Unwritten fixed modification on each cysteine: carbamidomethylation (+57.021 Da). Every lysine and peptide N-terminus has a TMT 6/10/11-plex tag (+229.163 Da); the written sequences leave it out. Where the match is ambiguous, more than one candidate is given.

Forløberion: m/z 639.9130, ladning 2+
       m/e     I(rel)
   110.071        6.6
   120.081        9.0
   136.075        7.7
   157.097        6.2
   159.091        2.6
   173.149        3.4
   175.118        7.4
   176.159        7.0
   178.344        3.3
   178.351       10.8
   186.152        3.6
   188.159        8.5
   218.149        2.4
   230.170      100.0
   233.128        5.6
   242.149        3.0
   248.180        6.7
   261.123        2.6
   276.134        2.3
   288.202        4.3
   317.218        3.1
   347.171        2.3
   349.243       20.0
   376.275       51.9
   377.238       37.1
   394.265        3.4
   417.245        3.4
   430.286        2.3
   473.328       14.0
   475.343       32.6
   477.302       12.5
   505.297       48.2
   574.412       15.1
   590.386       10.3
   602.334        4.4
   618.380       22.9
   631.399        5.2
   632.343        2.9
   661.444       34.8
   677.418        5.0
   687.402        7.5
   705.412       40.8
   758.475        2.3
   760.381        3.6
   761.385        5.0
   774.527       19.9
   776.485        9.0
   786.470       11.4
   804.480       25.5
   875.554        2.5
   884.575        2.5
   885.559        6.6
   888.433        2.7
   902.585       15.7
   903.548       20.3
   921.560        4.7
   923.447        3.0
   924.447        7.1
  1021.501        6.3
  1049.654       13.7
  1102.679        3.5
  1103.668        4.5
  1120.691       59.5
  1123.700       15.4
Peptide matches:
1) FQLSVVK, 99%
PTMs: only the fixed ones
Calculated monoisotopic mass: 1277.8113 Da
Explained intensity: 69%
Cleavages seen: 6 of 6
Observed mass: 1277.811 Da
Interpreted peaks: 376.275 [y1] | 475.343 [y2] | 574.412 [y3] | 661.444 [y4] | 774.527 [y5] | 902.585 [y6] | 377.238 [b1] | 505.297 [b2] | 618.380 [b3] | 705.412 [b4] | 804.480 [b5] | 903.548 [b6] | 884.575 [y6-H2O] | 885.559 [y6-NH3] | 687.402 [b4-H2O] | 786.470 [b5-H2O] | 349.243 [a1] | 477.302 [a2] | 590.386 [a3] | 677.418 [a4] | 776.485 [a5] | 875.554 [a6] | 631.399 [prec-NH3 2+] | 242.149 [internal QL] | 120.081 [immonium F] | 230.170 [tag ion]

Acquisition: The study covers Homo sapiens and Mus musculus. Experimental condition: material: patient-derived xenograft tumor; clinical group: ER-positive breast cancer; fraction: 04. Peptides were produced with trypsin as the protease. Mass spectrometer: LTQ Orbitrap. Fragmentation method: HCD.